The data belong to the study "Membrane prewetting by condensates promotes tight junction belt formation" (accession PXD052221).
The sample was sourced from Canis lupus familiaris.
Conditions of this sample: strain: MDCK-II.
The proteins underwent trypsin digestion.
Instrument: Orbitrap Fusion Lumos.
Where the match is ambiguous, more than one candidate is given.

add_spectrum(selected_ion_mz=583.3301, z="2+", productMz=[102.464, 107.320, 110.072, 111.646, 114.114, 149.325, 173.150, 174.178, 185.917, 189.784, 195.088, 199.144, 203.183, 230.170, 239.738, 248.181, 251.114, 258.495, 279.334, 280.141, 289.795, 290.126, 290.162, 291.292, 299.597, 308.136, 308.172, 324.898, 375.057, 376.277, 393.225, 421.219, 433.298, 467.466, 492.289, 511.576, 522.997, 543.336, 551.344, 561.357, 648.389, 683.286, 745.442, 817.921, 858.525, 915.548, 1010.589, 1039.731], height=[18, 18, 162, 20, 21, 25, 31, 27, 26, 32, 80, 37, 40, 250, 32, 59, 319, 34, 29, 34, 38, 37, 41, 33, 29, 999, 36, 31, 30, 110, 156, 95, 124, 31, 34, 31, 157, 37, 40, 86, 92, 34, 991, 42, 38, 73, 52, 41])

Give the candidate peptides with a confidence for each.
  [Acetyl]-AHGIPSQGK[TMT6plex] | near certain

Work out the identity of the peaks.
| m/z | ion |
|---|---|
| 376.277 | y(1)+ |
| 433.298 | y(2)+ |
| 561.357 | y(3)+ |
| 648.389 | y(4)+ |
| 745.442 | y(5)+ |
| 858.525 | y(6)+ |
| 915.548 | y(7)+ |
| 251.114 | b(2)+ |
| 308.136 | b(3)+ |
| 421.219 | b(4)+ |
| 290.126 | b(3)-H2O+ |
| 280.141 | a(3)+ |
| 393.225 | a(4)+ |
| 195.088 | internal-HG |
| 308.172 | internal-HGI |
| 110.072 | imm(H) |
| 230.170 | whole tag |

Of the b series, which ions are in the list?
b2, b3 and b4.

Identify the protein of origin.
Metallophosphoesterase MPPED2 (MPPED2, A0A8C0NNS6), residues 2 to 10.